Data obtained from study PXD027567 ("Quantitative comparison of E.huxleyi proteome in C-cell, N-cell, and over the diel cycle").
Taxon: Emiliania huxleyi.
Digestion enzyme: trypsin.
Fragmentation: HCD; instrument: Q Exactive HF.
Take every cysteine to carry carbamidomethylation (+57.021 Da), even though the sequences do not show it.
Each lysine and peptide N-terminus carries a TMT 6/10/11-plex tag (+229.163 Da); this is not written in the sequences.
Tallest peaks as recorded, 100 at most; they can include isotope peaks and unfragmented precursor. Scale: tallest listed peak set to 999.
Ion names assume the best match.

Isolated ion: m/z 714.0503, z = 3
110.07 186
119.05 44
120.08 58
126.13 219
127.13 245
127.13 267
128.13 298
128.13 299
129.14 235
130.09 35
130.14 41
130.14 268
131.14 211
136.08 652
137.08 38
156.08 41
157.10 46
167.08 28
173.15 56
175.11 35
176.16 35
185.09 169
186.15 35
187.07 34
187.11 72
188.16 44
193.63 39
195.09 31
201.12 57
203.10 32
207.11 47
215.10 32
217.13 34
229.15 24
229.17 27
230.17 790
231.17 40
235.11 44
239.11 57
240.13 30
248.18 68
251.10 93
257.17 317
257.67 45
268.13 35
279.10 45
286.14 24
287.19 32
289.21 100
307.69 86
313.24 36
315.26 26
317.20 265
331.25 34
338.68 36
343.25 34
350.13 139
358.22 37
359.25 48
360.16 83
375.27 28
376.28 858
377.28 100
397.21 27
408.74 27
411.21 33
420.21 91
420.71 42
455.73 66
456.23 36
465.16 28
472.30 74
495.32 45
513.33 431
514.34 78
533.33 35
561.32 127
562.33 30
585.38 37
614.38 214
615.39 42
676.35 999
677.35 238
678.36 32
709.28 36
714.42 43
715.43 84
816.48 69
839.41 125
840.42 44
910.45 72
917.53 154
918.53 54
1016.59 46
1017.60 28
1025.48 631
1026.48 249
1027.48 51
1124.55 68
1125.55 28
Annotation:
* 110.07 = Imm-H
* 120.08 = Imm-F
* 126.13 = reporter ion
* 127.13 = reporter ion
* 127.13 = reporter ion
* 128.13 = reporter ion
* 128.13 = reporter ion
* 129.14 = reporter ion
* 130.14 = reporter ion
* 130.14 = reporter ion
* 131.14 = reporter ion
* 136.08 = Imm-Y
* 137.08 = Imm-Y M+1
* 175.11 = TT-CO internal
* 185.09 = TT-H2O internal
* 187.07 = AD internal
* 187.11 = DV-CO internal
* 201.12 = VT internal
* 203.10 = TT internal
* 207.11 = YA-CO internal
* 215.10 = DV internal
* 230.17 = intact tag
* 231.17 = intact tag M+1
* 235.11 = YA internal
* 239.11 = TH internal
* 251.10 = DY-CO internal
* 257.17 = y2++
* 257.67 = y2++ M+1
* 279.10 = DY internal
* 286.14 = ADV internal
* 289.21 = a1
* 307.69 = y3++
* 317.20 = b1
* 350.13 = DYA internal
* 358.22 = y4++
* 359.25 = y1-NH3
* 360.16 = PFD internal
* 376.28 = y1
* 377.28 = y1 M+1
* 408.74 = y5++
* 465.16 = DYAD internal
* 495.32 = y2-H2O
* 513.33 = y2
* 514.34 = y2 M+1
* 533.33 = a3
* 561.32 = b3
* 562.33 = b3 M+1
* 614.38 = y3
* 615.39 = y3 M+1
* 676.35 = b4
* 677.35 = b4 M+1
* 678.36 = b4 M+2
* 709.28 = PFDYAD internal
* 816.48 = y5
* 839.41 = b5
* 840.42 = b5 M+1
* 910.45 = b6
* 917.53 = y6
* 918.53 = y6 M+1
* 1016.59 = y7
* 1017.60 = y7 M+1
* 1025.48 = b7
* 1026.48 = b7 M+1
* 1027.48 = b7 M+2
* 1124.55 = b8
* 1125.55 = b8 M+1
Peptide candidates:
  SPFDYADVVTTTTHK	99%
Modifications: only the fixed ones; Explained intensity: 88%; Bonds covered: 13 of 14; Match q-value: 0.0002